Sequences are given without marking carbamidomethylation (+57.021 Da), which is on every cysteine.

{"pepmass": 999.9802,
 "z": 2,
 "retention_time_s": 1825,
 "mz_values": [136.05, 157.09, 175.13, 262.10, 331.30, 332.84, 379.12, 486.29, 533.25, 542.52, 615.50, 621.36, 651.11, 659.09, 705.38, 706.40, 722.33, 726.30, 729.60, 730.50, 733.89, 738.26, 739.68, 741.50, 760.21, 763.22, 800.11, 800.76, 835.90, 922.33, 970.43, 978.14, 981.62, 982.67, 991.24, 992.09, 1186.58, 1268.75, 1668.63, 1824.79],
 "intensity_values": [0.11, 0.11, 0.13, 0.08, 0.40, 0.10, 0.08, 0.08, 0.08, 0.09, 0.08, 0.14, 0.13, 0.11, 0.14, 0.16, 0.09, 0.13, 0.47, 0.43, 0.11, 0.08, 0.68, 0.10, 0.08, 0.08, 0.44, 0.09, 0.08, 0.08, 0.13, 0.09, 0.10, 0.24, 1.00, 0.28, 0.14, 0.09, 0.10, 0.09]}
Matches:
1. GLTEGQKVSYEMETDRR (confidence 90%)
PTMs: none; Molecular formula: C82H135N25O31S; Theoretical neutral mass: 1997.9477 Da; Error: -0.9 ppm; Intensity explained: 35%; Cleavages seen: 4 of 16; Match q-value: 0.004; Source protein: Cold-shock protein (cspE, A0A1S1P5F5); Taxon: Methylorubrum extorquens; Measured neutral mass: 1997.946 Da; Order not shown by the fragments: G1-E4, G5-V8, S9-D15
Annotation: 136.05 imm Y, 157.09 y1-H2O, 175.13 y1, 331.30 y2, 800.11 y13^2, 991.24 p-H2O^2, 1186.58 y9, 1668.63 b15, 1824.79 b16

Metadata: The sample material stems from Methylorubrum extorquens PA1. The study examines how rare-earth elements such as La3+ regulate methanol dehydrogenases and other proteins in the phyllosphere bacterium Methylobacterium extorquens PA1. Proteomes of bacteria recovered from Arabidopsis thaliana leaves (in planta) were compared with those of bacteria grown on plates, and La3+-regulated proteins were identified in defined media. Sample conditions: strain: PA1; material: bacterial cells. Protease: trypsin. These are HCD spectra acquired on Orbitrap Fusion. Fragment m/z values are accurate only to about 0.5.